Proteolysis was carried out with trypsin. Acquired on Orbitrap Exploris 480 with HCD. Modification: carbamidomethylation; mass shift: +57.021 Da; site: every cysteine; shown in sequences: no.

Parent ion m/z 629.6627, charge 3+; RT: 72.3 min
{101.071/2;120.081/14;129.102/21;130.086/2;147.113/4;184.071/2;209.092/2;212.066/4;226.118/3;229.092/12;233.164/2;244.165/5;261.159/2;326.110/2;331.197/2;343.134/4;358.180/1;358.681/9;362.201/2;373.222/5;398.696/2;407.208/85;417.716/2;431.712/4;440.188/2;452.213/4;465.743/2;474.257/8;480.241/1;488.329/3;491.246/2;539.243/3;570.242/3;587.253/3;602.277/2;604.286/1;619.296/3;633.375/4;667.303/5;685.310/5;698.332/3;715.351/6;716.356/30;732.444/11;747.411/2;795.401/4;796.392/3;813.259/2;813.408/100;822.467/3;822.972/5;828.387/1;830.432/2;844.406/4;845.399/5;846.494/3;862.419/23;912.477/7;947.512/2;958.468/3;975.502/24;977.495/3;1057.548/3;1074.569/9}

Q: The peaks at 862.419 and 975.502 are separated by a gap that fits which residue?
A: The gap is 113.083, which matches leucine or isoleucine (L/I), residue mass 113.084.

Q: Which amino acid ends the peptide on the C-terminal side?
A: Lysine, written K.

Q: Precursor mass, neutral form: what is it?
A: Neutral mass = 3 × (m/z − 1.00728) = 1885.966 Da.

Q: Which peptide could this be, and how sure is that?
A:
1) NNNPFKFLVPPQESQK (confident, 99%)

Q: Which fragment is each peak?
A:
- 813.408: y7
- 407.208: y7++
- 716.356: y6
- 975.502: b8
- 862.419: b7
- 129.102: y1-H2O
- 120.081: imm F
- 229.092: b2
- 732.444: int. PFKFLV
- 1074.569: b9
- 358.681: y6++
- 912.477: y8
- 715.351: b6
- 845.399: b7-NH3
- 373.222: int. PFK
- 667.303: int. PPQESQ
- 633.375: int. PFKFL
- 795.401: y7-H2O
- 212.066: b2-NH3
- 431.712: b7++
- 343.134: b3
- 147.113: y1
- 452.213: int. PPQE
- 844.406: b7-H2O
- 226.118: int. PQ
- 587.253: b5
- 619.296: y5
- 539.243: int. PPQES
- 958.468: b8-NH3
- 1057.548: b9-NH3
- 362.201: y3
- 233.164: int. FL-CO
- 261.159: int. FL
- 947.512: a8
- 326.110: b3-NH3
- 130.086: y1-NH3
- 602.277: y5-NH3
- 440.188: b4
- 491.246: y4
- 101.071: imm Q
- 398.696: y7-NH3++
- 358.180: b6++

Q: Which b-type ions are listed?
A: b2, b3, b4, b5, b6, b7, b8 and b9.

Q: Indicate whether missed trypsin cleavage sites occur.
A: Cleavage did not occur after K6; the total is 1.